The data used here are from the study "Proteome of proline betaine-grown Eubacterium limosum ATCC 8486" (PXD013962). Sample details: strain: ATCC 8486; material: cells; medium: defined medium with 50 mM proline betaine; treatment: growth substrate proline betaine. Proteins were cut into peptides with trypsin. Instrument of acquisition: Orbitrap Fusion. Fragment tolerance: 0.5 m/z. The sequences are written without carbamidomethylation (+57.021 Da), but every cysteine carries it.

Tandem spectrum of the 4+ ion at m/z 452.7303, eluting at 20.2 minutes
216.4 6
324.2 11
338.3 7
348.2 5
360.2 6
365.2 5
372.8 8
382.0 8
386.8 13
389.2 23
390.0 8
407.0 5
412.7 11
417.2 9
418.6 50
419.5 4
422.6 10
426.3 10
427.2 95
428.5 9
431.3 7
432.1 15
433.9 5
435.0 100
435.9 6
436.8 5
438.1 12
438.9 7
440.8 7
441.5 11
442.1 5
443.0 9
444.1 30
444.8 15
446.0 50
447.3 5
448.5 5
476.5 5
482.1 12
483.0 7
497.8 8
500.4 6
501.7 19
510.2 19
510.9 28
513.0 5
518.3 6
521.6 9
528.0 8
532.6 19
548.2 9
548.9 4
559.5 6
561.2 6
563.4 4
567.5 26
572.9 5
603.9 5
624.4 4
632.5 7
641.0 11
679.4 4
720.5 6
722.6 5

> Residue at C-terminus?
R = arginine.

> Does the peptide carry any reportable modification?
No modifications to list.

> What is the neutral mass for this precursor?
From (m/z − 1.00728) × 4 we get 1806.892 Da.

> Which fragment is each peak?
* 432.1 = y3+ +EKR
* 561.2 = y4+ +E
* 389.2 = y6++ +SE
* 446.0 = y7++ +L
* 567.5 = y9++ +NE
* 641.0 = y10++ +F
* 482.1 = y11+++ +Y
* 365.2 = b3+ +KHV
* 510.2 = y8++ or b4-H2O+

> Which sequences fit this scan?
KHVYFNELSEEEKR
Assignment confidence: confident, 99%

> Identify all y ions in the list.
y3, y4, y6, y7, y9, y10 and y11.

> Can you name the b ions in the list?
b3.